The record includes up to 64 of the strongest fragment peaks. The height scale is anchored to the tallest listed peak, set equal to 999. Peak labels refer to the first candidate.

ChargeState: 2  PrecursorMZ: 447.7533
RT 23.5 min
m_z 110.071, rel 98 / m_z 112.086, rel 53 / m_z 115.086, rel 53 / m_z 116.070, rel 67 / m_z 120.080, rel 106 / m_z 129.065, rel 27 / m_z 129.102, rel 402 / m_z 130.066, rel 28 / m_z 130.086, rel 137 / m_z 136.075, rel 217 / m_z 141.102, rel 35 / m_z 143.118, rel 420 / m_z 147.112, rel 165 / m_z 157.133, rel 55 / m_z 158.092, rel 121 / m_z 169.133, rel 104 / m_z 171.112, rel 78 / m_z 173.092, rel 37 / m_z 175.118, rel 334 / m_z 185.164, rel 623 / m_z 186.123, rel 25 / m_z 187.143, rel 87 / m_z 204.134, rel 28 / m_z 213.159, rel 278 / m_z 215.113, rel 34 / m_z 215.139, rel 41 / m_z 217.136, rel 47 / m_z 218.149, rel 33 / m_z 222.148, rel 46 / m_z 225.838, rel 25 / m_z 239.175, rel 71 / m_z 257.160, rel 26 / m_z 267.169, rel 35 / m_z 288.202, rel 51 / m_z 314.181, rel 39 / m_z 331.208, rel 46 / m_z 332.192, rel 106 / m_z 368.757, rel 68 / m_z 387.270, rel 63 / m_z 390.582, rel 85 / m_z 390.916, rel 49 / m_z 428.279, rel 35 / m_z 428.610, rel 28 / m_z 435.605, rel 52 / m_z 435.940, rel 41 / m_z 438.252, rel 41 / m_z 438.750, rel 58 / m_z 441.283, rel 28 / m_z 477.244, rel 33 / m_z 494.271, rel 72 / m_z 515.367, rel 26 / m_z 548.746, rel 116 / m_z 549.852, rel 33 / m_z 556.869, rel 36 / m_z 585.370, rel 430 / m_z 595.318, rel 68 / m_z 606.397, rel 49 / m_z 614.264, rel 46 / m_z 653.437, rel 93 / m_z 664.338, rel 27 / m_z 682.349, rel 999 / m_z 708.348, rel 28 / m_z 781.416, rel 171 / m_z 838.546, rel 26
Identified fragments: 175.118 (y_1); 331.208 (y_3); 494.271 (y_4); 595.318 (y_5); 682.349 (y_6); 781.416 (y_7); 213.159 (b_2); 158.092 (y_1-NH3); 257.160 (y_2-NH3); 314.181 (y_3-NH3); 477.244 (y_4-NH3); 664.338 (y_6-H2O); 185.164 (a_2); 438.750 (p-H2O^2+); 112.086 (immonium R-NH3); 136.075 (immonium Y)
Interpretation: IVSTYGVR (confident)
Modified residues: none; Formula: C40H67N11O12; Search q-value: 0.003; Protein match: Bromodomain-containing protein 7 (BRD7, Q9NPI1); Protein positions: 605-612

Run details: Species of origin: Homo sapiens. Sample conditions: strain: Expi293F; material: purified recombinant PBAF complex bound to acetylated nucleosome; treatment: DSS cross-linking with ADP-BeF3. Protease used: trypsin. For these measurements the instrument was Q Exactive and fragmentation was done by HCD.